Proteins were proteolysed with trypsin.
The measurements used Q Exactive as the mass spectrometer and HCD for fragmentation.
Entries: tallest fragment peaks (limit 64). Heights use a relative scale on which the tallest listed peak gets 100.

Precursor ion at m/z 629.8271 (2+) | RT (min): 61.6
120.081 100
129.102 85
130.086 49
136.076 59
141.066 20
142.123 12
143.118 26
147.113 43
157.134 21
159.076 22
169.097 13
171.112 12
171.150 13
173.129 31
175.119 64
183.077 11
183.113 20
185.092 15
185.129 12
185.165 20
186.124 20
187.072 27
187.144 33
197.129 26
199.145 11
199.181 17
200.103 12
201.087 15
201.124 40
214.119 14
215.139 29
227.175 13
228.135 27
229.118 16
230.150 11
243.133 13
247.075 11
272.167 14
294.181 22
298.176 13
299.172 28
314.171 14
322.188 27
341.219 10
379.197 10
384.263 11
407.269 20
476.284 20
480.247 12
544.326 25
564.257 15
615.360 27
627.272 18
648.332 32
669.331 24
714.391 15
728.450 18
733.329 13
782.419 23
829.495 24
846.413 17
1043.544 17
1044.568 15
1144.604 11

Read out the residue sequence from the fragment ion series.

Since the precursor at m/z 629.8271 has charge 2+, its neutral mass is 1257.640 Da.

y series | from C-terminus | start H2O + H+ (19.018):
y1 147.113: +128.095 = K
y2 294.181: +147.068 = F
y3 407.269: +113.088 = L/I
y4 544.326: +137.057 = H
y5 615.360: +71.034 = A
y6 728.450: +113.090 = L/I
y7 829.495: +101.045 = T
Subtract the last y ion from the whole peptide (MH+): 429.15 = a gap, left open

Reading, N- to C-terminus: <gap 429.15>TLAHLFK (unresolved stretches are given as masses). Each L may be isoleucine.

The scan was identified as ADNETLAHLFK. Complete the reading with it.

429.15 Da is ADNE, whose residues add up to 429.150.
The whole peptide comes to 1257.635 Da, against 1257.640 measured.

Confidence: secure, 99%
Fragment assignments: immonium F 120.081 | y1-H2O 129.102 | y1-NH3 130.086 | y1 147.113 | a2 159.076 | b2 187.072 | y2 294.181 | int. LAH 322.188 | y3 407.269 | y4 544.326 | y5 615.360 | y6 728.450 | y7 829.495